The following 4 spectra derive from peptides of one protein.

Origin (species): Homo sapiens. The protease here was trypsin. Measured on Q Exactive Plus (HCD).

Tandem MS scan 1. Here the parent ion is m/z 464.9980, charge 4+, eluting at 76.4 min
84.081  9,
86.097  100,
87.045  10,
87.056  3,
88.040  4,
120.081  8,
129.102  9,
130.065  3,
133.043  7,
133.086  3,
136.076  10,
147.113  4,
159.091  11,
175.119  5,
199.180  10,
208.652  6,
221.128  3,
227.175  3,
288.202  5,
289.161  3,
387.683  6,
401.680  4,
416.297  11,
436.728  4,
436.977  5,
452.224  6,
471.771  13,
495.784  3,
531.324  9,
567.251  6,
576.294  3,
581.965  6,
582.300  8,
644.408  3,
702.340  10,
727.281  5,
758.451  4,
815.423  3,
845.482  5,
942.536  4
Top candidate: LPM(ox)NKEWPSNLDLRK, probability 0.98
Fragment assignments:
immonium K-17 84.081
immonium L/I 86.097
immonium N 87.056
immonium D 88.040
y1-18 129.102
y1 147.113
immonium W 159.091
y3^2+ 208.652
y3 416.297
y14^4+ 436.728
y14^4+ M+1 436.977
y8^2+ 471.771
y4 531.324
y14^3+ 581.965
b5-18 582.300
y5 644.408
y6 758.451
y7 845.482
y8 942.536

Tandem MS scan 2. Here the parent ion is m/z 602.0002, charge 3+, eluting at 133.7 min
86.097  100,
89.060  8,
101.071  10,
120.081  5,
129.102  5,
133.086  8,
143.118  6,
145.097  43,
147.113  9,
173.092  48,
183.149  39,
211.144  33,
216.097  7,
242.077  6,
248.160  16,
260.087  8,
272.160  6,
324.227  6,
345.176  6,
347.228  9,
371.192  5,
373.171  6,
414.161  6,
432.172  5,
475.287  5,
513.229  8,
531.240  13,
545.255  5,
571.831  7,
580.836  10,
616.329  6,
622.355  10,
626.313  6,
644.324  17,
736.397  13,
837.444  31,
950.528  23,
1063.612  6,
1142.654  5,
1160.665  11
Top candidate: TAVDSGIPLLTNFQVTK, probability 0.99
Fragment assignments:
immonium L/I 86.097
immonium Q 101.071
immonium F 120.081
y1-18 129.102
a2 145.097
y1 147.113
b2 173.092
internal-IP-28 183.149
internal-IP 211.144
internal-TN 216.097
internal-DSG-18 242.077
y2 248.160
internal-DSG 260.087
b3 272.160
internal-IPL 324.227
y3 347.228
internal-AVDS 373.171
y4 475.287
b6-18 513.229
b6 531.240
y10-18^2+ 571.831
y10^2+ 580.836
a7 616.329
y5 622.355
b7-18 626.313
b7 644.324
y6 736.397
y7 837.444
y8 950.528
y9 1063.612
y10-18 1142.654
y10 1160.665

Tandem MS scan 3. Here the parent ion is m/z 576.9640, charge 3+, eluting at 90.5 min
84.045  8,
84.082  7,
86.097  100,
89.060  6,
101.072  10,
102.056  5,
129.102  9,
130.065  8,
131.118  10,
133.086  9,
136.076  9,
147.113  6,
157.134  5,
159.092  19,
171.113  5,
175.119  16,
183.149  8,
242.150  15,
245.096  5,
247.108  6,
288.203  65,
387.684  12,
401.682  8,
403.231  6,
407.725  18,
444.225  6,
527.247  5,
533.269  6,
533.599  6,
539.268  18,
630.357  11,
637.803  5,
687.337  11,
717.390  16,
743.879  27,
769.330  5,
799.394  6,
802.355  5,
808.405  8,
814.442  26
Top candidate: LPM(ox)NKEWPSNLDLR, probability 0.98
Fragment assignments:
immonium E-18 84.045
immonium K-17 84.082
immonium L/I 86.097
immonium E 102.056
immonium W 159.092
y1 175.119
a2 183.149
internal-PM(ox) 245.096
y2 288.203
y3 403.231
y7^2+ 407.725
internal-KEW 444.225
internal-PSNLD 527.247
y13^3+ 539.268
y5 630.357
y6 717.390
y13-18^2+ 799.394
internal-PM(ox)NKEW 802.355
y13^2+ 808.405
y7 814.442

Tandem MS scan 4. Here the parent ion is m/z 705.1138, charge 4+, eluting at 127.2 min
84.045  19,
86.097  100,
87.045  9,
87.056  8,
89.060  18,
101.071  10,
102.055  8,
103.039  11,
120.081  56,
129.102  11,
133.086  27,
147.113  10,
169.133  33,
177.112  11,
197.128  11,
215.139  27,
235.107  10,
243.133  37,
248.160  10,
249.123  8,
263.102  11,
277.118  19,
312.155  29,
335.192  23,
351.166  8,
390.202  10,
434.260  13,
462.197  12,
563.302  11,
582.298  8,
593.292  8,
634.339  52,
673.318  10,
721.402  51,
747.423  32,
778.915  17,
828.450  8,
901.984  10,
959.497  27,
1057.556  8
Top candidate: IEFEGQPVDFVDPNKQNLIAEVSTK, probability 0.99
Fragment assignments:
immonium E-18 84.045
immonium L/I 86.097
immonium N 87.056
immonium Q 101.071
immonium E 102.055
immonium F 120.081
y1-18 129.102
y1 147.113
internal-PV-28 169.133
internal-PV 197.128
a2 215.139
internal-DF-28 235.107
b2 243.133
y2 248.160
internal-EF-28 249.123
internal-DF 263.102
internal-EF 277.118
internal-PVD 312.155
y3 335.192
b3 390.202
y4 434.260
internal-FEGQ 462.197
y5 563.302
internal-PNKQN 582.298
y6 634.339
internal-PVDFVD 673.318
y13^2+ 721.402
y7 747.423
y14^2+ 778.915
y15^2+ 828.450
y16^2+ 901.984
y17^2+ 959.497
y19^2+ 1057.556

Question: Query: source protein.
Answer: Carbamoyl-phosphate synthase [ammonia], mitochondrial (CPS1, P31327).

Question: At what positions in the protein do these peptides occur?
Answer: IEFEGQPVDFVDPNKQNLIAEVSTK (183-207), LPMNKEWPSNLDLR (827-840), LPMNKEWPSNLDLRK (827-841), TAVDSGIPLLTNFQVTK (1455-1471).

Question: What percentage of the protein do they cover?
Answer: In residues: 57 of 1500, or 4%.